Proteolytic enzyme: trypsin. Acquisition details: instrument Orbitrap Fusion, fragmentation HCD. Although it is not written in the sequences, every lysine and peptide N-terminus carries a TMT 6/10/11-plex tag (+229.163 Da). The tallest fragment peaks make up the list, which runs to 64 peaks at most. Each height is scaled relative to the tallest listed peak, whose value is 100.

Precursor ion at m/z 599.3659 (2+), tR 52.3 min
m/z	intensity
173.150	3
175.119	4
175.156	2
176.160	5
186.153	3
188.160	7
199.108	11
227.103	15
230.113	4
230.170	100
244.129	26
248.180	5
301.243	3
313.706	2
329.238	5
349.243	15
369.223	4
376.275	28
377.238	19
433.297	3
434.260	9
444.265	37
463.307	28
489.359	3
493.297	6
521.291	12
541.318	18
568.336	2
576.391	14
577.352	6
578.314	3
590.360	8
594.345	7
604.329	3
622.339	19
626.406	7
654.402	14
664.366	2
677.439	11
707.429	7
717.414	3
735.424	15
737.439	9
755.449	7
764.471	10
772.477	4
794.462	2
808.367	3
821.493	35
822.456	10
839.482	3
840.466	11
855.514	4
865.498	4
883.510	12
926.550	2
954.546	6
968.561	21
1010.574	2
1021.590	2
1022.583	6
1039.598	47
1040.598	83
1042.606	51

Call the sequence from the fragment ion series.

The 2+ precursor ion, m/z 599.3659, has neutral mass 1196.717 Da.

The y ladder begins at 19.018 (water plus a proton) and is read from the C-terminus:
y1 376.275: +357.257 = K(+229.16)
y2 463.307: +87.032 = S
y3 576.391: +113.084 = L/I
y4 677.439: +101.048 = T
y5 764.471: +87.032 = S
y6 821.493: +57.022 = G
Going from the last y ion to the whole peptide (MH+): 376.23 = F with the terminal +229.16

b-ion series, N-terminus onward, starting at 1.007 (a proton):
b1 377.238: +376.231 = F with the terminal +229.16
b2 434.260: +57.022 = G
b3 521.291: +87.031 = S
b4 622.339: +101.048 = T
b5 735.424: +113.085 = L/I
b6 822.456: +87.032 = S
Last b ion to whole peptide (MH+, less water): 357.26 = K(+229.16)

The matched peptide reads FGSTLSK and has a calculated mass of 1196.717 Da. Caveat: nothing in these steps tells L from I.

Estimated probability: 0.99
Fragment ions: 230.170 is tag ion, 349.243 is a1, 376.275 is y1, 377.238 is b1, 434.260 is b2, 463.307 is y2, 493.297 is a3, 521.291 is b3, 576.391 is y3, 590.360 is parent-H2O 2+, 594.345 is a4, 604.329 is b4-H2O, 622.339 is b4, 677.439 is y4, 707.429 is a5, 717.414 is b5-H2O, 735.424 is b5, 764.471 is y5, 794.462 is a6, 821.493 is y6, 822.456 is b6